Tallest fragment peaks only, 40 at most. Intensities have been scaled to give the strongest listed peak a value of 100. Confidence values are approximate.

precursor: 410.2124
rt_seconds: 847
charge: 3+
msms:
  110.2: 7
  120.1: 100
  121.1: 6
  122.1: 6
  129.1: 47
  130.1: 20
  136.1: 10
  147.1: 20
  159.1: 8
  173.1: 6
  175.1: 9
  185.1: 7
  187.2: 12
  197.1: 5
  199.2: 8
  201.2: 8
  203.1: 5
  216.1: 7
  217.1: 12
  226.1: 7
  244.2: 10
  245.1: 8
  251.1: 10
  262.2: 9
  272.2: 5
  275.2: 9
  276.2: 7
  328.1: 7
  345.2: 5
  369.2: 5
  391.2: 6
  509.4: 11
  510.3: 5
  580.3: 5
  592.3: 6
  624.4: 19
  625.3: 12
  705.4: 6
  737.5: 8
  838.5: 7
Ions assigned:
147.1 → y1 +K
275.2 → y2 +K
509.4 → y4 +SF
624.4 → y5 +D
737.5 → y6 +I
369.2 → y6++
838.5 → y7 +T
262.2 → b2 +FN
391.2 → b3 +E
129.1 → y1-H2O
244.2 → b2-H2O
120.1 → Imm-F
Sequence: FNETIDSFKK (99%)
Modified residues: none
Explained intensity: 53%
Cleavages seen: 7 of 9
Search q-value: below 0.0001

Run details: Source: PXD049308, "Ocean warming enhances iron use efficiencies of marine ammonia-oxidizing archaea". Biological source: Nitrosopumilus maritimus SCM1. Digestion protease: trypsin. Data were collected on Orbitrap Fusion. The fragment scans are low resolution (about ±0.5 m/z).